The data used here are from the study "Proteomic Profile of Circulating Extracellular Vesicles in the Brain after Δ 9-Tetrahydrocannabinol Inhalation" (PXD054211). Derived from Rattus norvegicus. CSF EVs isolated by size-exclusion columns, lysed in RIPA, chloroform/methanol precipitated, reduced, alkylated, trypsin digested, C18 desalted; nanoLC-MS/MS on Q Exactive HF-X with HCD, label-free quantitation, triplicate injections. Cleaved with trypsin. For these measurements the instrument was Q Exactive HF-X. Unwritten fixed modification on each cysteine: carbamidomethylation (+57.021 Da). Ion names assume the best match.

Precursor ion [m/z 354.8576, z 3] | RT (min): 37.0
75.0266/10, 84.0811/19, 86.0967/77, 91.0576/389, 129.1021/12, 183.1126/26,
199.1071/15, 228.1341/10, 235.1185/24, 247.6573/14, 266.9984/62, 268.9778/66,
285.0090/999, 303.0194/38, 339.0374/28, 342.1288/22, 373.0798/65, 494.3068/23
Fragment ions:
86.10  Imm-L/I
494.31  y4
84.08  Imm-K-17
247.66  y4^2+
129.10  y1-18
228.13  b2
Rank 1: LNPEDPHLK (confidence 0.90)
Calculated mass: 1061.5506 Da; Mass error: +0.4 ppm; Intensity explained: 8%; Bond coverage: 2 of 8; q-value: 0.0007; Precursor neutral mass: 1061.551 Da; Stretches of unproven order: L1-N2, P3-D5, P6-K9